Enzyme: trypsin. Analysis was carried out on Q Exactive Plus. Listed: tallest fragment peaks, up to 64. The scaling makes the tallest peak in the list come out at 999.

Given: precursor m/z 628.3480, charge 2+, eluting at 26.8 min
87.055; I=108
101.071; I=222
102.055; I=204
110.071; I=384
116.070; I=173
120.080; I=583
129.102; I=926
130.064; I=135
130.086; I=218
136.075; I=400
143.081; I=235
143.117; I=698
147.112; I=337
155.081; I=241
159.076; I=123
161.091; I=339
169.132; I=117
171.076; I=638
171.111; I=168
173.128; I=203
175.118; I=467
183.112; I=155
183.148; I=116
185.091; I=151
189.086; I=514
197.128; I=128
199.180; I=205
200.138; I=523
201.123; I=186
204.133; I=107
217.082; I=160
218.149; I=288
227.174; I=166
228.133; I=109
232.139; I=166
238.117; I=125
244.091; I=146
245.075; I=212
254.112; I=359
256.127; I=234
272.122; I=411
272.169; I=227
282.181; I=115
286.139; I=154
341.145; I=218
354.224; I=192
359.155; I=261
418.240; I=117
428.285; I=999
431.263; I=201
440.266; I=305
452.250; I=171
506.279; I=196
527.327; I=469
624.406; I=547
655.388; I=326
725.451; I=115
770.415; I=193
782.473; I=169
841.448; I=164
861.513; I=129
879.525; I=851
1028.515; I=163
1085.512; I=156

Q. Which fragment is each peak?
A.
  147.112 y1+ +K
  218.149 y2+ +A
  428.285 y4+ +PI
  624.406 y6+ +PV
  725.451 y7+ +T
  782.473 y8+ +G
  879.525 y9+ +P
  440.266 y9++
  189.086 b2+ +ST
  129.102 y1-H2O+
  130.086 y1-NH3+
  200.138 y2-H2O+
  201.123 y2-NH3+
  354.224 y7-H2O++
  861.513 y9-H2O+
  431.263 y9-H2O++
  171.076 b2-H2O+
  272.122 b3-H2O+
  359.155 b4-H2O+
  161.091 a2+
  238.117 int(PGT-H2O)
  256.127 int(PGT)
  282.181 int(PIA)
  286.139 int(TSP)
  452.250 int(PGTPV)

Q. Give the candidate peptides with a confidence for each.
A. STTSPGTPVPIAK (confidence 0.99)

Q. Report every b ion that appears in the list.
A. b2.

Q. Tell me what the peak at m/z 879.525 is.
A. The signal at m/z 879.525 is annotated y9+: the last 9 residues (PGTPVPIAK), charge 1+.

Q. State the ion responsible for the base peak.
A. At m/z 428.285 the ion is y4+, which denotes the last 4 residues (PIAK), charge 1+.